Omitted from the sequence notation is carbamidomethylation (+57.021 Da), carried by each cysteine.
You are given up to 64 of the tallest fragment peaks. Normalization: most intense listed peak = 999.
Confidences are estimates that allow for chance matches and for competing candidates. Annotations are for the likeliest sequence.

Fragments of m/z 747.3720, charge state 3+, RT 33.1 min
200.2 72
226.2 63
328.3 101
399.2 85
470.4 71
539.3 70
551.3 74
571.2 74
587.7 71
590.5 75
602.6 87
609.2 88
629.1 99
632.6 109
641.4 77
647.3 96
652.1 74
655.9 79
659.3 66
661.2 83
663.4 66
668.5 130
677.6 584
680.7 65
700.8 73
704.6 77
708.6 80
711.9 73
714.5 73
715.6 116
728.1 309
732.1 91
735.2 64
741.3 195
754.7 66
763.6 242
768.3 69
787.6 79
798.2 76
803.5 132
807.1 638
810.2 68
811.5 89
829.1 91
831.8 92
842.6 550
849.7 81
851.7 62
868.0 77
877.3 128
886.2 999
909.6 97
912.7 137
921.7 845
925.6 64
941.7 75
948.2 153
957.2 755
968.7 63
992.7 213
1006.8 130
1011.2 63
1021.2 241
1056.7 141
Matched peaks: b3 = 200.2 | b5 = 328.3 | b6 = 399.2 | b7 = 470.4 | b8-18 = 539.3 | y12^2+ = 629.1 | y13-18^2+ = 668.5 | y13^2+ = 677.6 | y6-18 = 714.5 | b10 or y6-17 = 715.6 | y14^2+ = 728.1 | y15^2+ = 763.6 | y7 = 803.5 | y16^2+ = 807.1 | y17^2+ = 842.6 | y18^2+ = 886.2 | y19^2+ = 921.7 | y20-18^2+ = 948.2 | y20^2+ = 957.2 | y21^2+ = 992.7 | y22^2+ = 1021.2 | y23^2+ = 1056.7
Peptide: GAAGAAASASATPPSPGDAEGKRSR
How sure: 99%
Molecular formula: C90H150N32O35
Monoisotopic mass: 2239.0941 Da
Mass error: +0.0 ppm
Share of listed intensity explained: 65%
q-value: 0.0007
Protein match: LanC-like protein 2 (LANCL2, A0A6J0U2G4)
Location: 35-59
Organism: Pogona vitticeps
Precursor neutral mass: 2239.094 Da
Stretches of unproven order: G1-A2, P14-D18, A19-R25

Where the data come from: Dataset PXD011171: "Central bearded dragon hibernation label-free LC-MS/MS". Material from Pogona vitticeps was analysed. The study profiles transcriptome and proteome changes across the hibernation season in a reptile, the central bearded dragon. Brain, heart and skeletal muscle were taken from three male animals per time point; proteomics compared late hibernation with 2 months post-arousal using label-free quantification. Tissue homogenized in RIPA buffer with protease inhibitors, trypsin digestion, nanoLC C18 60 min gradient, Orbitrap Fusion Lumos positive DDA, HCD with ion-trap MS2, label-free quantification, Mascot search. enzyme=trypsin. Tandem mass spectra were obtained on Orbitrap Fusion Lumos. Fragments were measured at unit resolution, so match them within 0.5 m/z.